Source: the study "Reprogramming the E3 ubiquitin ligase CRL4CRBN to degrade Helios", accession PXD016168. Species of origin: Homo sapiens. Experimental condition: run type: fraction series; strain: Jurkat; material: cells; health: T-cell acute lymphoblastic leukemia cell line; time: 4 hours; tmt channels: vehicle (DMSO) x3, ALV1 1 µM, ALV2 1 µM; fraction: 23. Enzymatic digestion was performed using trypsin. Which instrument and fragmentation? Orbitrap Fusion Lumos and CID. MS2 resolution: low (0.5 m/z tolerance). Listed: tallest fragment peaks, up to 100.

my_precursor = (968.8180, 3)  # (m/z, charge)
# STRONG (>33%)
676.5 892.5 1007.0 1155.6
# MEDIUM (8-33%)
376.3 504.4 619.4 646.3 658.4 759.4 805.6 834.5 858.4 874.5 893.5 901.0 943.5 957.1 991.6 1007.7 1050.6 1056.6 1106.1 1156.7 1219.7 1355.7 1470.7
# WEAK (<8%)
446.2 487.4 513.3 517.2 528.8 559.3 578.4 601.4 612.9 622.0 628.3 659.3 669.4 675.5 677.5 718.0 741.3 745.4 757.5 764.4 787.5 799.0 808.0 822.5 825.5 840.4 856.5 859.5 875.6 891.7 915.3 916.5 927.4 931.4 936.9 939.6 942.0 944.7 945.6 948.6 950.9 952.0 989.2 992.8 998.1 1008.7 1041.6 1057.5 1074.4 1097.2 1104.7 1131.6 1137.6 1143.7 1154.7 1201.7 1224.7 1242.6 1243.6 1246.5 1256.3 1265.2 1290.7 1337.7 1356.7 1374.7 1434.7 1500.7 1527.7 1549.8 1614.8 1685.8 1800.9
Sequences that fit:
1. [TMT6plex]-APDEDGELVSLDGSADLVSEGDQK[TMT6plex] | confident, 99%
Calculated mass: 2903.4290 Da
Mass error: +1.1 ppm
Intensity explained: 74%
Backbone bonds with an ion: 19 of 23
From protein: Calmodulin-regulated spectrin-associated protein 1 (CAMSAP1, Q5T5Y3)
Organism: Homo sapiens
Precursor neutral mass: 2903.432 Da
Residues whose order the peaks leave open: A1-D3, E4-D5, G6-E7
Fragment annotation:
y1 +K[TMT6plex] 376.3
y2 +Q 504.4
y3 +D 619.4
y4 +G 676.5
y5 +E 805.6
y6 +S 892.5
y7 +V 991.6
y8 +L 1104.7
y9 +D 1219.7
y10 +A 1290.7
y12 +GS 1434.7
y12 2+ 718.0
y13 +D 1549.8
b3 +[TMT6plex]-APD 513.3
b5 +ED 757.5
b7 +GE 943.5
b8 +L 1056.6
b9 +V 1155.6
b10 +S 1242.6
b11 +L 1355.7
b12 +D 1470.7
b13 +G 1527.7
b14 +S 1614.8
b14 2+ 808.0
b15 +A 1685.8
b16 +D 1800.9
b16 2+ 901.0
b18 2+ +LV 1007.0
b19 2+ +S 1050.6
b21 2+ +EG 1143.7
b23 2+ +DQ 1265.2
y2-NH3 487.4
y3-H2O 601.4
y4-H2O 658.4
y5-H2O 787.5
y6-H2O 874.5
b9-H2O 1137.6
b10-H2O 1224.7
b11-H2O 1337.7
b14-H2O 2+ 799.0
b15-H2O 2+ 834.5
b19-H2O 2+ 1041.6
b20-H2O 2+ 1106.1
y4-H2O 13C 659.3
y4 13C 677.5
y6 13C 893.5
b7 13C 944.7
y7 13C 992.8
b8 13C 1057.5
b9 13C 1156.7
b10 13C 1243.6
b11 13C 1356.7